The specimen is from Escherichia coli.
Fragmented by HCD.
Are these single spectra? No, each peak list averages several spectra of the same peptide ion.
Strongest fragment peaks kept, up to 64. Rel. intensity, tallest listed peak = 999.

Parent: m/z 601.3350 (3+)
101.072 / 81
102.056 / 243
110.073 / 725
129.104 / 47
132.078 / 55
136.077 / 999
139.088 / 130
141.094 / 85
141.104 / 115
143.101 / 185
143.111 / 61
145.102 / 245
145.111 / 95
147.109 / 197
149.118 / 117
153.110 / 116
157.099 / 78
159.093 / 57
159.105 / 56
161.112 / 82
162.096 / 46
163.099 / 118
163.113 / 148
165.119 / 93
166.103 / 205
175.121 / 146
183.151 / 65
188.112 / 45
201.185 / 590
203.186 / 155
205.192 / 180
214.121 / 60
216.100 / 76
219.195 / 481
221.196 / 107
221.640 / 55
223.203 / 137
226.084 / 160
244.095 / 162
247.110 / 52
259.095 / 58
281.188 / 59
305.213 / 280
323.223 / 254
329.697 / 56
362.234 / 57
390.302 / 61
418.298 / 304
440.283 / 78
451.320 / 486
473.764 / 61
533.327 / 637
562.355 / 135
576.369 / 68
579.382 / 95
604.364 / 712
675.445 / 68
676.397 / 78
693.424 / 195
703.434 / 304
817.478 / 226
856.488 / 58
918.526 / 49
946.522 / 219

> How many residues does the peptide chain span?
10 residues in total.

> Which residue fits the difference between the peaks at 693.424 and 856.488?
Gap of 163.064 observed, consistent with residue mass 163.063 for tyrosine (Y).

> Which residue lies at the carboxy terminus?
K (lysine).

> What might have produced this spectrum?
(+304.21)-IDAVNEYNQK(+304.21)
Assignment confidence: very high, 99%
Alternative assignments: none found

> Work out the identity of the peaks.
101.072 [imm Q]; 102.056 [imm E]; 136.077 [imm Y]; 305.213 [tag ion]; 390.302 [a1]; 418.298 [b1]; 451.320 [y1]; 533.327 [b2]; 562.355 [y2-NH3]; 576.369 [a3]; 579.382 [y2]; 604.364 [b3]; 675.445 [a4]; 676.397 [y3-NH3]; 693.424 [y3]; 703.434 [b4]; 817.478 [b5]; 856.488 [y4]; 918.526 [a6]; 946.522 [b6]

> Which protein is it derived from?
Protein YdgA (ydgA, P77804), residues 200 to 209.

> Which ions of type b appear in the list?
b1, b2, b3, b4, b5 and b6.